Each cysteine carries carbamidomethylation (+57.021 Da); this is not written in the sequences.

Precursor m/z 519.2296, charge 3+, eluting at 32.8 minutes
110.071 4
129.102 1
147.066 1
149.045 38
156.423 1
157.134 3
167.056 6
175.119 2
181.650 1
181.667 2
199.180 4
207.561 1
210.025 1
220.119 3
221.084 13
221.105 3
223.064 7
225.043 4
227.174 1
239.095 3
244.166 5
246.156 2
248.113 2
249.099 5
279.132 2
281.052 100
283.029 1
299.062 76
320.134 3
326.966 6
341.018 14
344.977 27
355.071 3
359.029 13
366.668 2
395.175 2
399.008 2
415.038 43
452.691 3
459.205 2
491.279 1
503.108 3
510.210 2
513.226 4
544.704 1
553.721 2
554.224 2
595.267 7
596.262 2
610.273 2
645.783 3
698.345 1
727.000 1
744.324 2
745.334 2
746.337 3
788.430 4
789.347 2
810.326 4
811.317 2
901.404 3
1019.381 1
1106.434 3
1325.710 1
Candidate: QHALSDDGHCRPY, 90%
Molecular formula: C64H94N22O22S | Monoisotopic mass: 1554.6634 Da | Precursor mass error: +2.3 ppm | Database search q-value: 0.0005 | Taxon: Mycobacterium tuberculosis
Fragment matches: 595.267 -> y4, 249.099 -> b2-17, 110.071 -> imm. H, 513.226 -> parent-18^3, 1106.434 -> y9, 645.783 -> y11^2, 452.691 -> y7^2, 320.134 -> b3-17, 366.668 -> y5^2, 554.224 -> y9^2 M+1, 553.721 -> y9^2, 248.113 -> b2-18, 789.347 -> y6, 395.175 -> y6^2, 510.210 -> y8^2, 610.273 -> y10^2, 279.132 -> y2

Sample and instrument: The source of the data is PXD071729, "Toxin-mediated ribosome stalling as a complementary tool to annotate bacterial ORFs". Species: Mycobacterium tuberculosis H37Rv. Protein cleavage by trypsin. Which instrument? Orbitrap Eclipse.